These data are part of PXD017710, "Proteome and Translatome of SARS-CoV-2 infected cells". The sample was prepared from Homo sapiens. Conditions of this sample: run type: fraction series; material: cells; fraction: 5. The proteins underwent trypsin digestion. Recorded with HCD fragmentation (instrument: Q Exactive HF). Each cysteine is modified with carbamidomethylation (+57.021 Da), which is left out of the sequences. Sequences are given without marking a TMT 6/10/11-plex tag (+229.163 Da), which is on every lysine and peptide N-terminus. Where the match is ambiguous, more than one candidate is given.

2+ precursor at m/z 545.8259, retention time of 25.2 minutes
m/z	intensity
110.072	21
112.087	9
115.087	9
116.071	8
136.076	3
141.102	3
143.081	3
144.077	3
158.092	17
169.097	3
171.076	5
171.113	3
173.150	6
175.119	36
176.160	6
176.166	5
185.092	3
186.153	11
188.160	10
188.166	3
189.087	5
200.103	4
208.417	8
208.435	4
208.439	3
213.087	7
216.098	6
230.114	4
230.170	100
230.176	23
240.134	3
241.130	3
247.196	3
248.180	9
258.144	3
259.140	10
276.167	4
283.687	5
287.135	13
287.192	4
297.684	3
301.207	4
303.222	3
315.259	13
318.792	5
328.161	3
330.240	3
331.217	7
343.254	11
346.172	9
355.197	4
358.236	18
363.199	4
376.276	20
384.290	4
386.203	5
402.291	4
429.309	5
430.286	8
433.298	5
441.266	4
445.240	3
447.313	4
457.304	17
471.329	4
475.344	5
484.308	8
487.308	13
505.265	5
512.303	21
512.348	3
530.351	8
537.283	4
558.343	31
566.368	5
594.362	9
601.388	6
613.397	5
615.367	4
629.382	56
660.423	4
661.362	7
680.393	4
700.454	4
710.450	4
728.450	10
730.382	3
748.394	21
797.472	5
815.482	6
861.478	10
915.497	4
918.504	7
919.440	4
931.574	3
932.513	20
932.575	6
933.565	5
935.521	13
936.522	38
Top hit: LSGAAVSTR
Match confidence: 99%
Modifications: only the fixed ones | Formula: C43[13C]4H84N13[15N]O15 | Precursor error: +2.5 ppm | Share of listed intensity explained: 47% | Backbone bonds with an ion: 8 of 8 | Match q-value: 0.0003 | Organism: Homo sapiens | Observed mass: 1089.637 Da | Stretches of unproven order: none
Marked peaks: 175.119 (y1) | 276.167 (y2) | 363.199 (y3) | 661.362 (y7) | 748.394 (y8) | 343.254 (b1) | 430.286 (b2) | 487.308 (b3) | 558.343 (b4) | 629.382 (b5) | 728.450 (b6) | 815.482 (b7) | 158.092 (y1-NH3) | 259.140 (y2-NH3) | 346.172 (y3-NH3) | 445.240 (y4-NH3) | 730.382 (y8-H2O) | 797.472 (b7-H2O) | 315.259 (a1) | 402.291 (a2) | 530.351 (a4) | 601.388 (a5) | 700.454 (a6) | 200.103 (internal-GAA) | 216.098 (internal-SGA) | 240.134 (internal-AVS-H2O) | 258.144 (internal-AVS) | 287.135 (internal-SGAA) | 112.087 (Imm-R-NH3) | 230.170 (tag ion)